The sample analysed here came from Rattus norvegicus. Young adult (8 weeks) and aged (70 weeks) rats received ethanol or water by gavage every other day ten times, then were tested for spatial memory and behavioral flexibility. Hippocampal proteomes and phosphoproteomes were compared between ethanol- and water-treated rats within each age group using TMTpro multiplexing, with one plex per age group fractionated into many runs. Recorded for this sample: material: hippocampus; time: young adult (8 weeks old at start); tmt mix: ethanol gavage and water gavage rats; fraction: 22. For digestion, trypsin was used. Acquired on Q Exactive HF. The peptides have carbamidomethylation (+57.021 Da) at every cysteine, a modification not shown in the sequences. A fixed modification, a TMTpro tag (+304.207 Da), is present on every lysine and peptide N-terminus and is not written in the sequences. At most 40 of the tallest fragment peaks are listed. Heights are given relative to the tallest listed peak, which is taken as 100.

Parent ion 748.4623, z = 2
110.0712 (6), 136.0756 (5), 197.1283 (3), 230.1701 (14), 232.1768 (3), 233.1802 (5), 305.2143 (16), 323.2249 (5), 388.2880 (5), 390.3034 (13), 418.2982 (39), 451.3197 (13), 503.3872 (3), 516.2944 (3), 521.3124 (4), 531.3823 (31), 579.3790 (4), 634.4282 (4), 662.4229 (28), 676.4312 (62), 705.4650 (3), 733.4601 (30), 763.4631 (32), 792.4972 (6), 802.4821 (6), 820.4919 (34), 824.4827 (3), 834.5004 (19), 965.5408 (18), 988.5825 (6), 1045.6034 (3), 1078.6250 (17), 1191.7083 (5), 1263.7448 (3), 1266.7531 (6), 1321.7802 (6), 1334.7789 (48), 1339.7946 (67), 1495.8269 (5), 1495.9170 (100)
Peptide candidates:
1. LLMASPAGK 0.99
PTMs: only the fixed ones
Mass error: +0.8 ppm
Share of listed intensity explained: 71%
Bonds covered: 8 of 8
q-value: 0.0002
Protein: Importin 4 (Predicted), isoform CRA_b (Ipo4, A6KH24)
Location: 968-976
Organism: Rattus norvegicus
Precursor neutral mass: 1494.910 Da
Stretches of unproven order: none
Interpreted peaks:
ion	m/z
whole tag	305.2143
a(1)+	390.3034
b(1)+	418.2982
y(1)+	451.3197
a(2)+	503.3872
b(2)+	531.3823
y(3)+	579.3790
a(3)+	634.4282
b(3)+	662.4229
y(4)+	676.4312
a(4)+	705.4650
b(4)+	733.4601
y(5)+	763.4631
a(5)+	792.4972
b(5)-H2O+	802.4821
b(5)+	820.4919
y(6)+	834.5004
y(7)+	965.5408
b(7)+	988.5825
b(8)+	1045.6034
y(8)+	1078.6250
precursor+	1495.9170